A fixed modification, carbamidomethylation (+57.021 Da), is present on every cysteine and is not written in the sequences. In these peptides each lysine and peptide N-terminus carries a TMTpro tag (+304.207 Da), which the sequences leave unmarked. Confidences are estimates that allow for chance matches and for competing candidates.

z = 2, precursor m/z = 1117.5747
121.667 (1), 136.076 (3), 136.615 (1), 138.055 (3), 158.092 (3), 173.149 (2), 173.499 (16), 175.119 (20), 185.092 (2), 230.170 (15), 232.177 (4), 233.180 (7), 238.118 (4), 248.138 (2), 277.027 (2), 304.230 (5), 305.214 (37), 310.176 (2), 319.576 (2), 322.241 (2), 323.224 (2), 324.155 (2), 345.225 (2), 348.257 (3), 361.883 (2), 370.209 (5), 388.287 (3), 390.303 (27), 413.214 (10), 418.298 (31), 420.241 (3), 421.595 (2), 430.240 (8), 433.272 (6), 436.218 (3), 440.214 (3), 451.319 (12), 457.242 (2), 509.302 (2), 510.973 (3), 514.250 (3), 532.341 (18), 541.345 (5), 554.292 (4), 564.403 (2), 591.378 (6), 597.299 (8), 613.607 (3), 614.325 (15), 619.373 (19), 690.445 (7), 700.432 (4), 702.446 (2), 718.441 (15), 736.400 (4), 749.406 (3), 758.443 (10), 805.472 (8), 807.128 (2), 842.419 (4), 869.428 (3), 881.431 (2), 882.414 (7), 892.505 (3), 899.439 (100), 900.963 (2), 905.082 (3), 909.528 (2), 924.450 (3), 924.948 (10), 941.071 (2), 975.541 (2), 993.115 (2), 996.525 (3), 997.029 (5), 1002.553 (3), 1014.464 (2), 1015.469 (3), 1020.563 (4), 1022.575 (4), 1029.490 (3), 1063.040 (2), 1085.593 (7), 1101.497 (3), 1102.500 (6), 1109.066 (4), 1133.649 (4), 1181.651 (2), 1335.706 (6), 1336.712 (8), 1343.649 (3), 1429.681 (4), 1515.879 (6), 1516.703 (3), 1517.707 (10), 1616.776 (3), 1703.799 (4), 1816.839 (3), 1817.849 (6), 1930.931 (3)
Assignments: y1 175.119 | y4 430.240 | y6 614.325 | y8 842.419 | y9 899.439 | y10 1014.464 | y11 1101.497 | y14 1429.681 | y15 1516.703 | y18 1816.839 | b1 418.298 | b2 532.341 | b3 619.373 | b4 718.441 | b5 805.472 | b6 892.505 | b7 1020.563 | b8 1133.649 | b10 1335.706 | y1-NH3 158.092 | y4-NH3 413.214 | y6-NH3 597.299 | y9-H2O 881.431 | y9-NH3 882.414 | b4-H2O 700.432 | b7-H2O 1002.553 | a1 390.303 | a3 591.378 | a4 690.445 | precursor-NH3++ 1109.066 | internal-PS 185.092 | internal-PSPSA 440.214 | tag ion 305.214 | b10 isotope 1336.712
Candidate peptides:
1) INSVSSQLSDGPMPSPSAR [99%]
Modified residues: only the fixed ones | Chemical formula: C87[13C]7H157N25[15N]2O33S | Calculated mass: 2233.1333 Da | Error: +0.7 ppm | Cleavages seen: 14 of 18 | Protein's organism: Rattus norvegicus

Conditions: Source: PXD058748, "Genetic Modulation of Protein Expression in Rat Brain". The sample analysed here came from Rattus norvegicus. Enzyme used for proteolysis: trypsin. Instrument and fragmentation method: Orbitrap Fusion, HCD.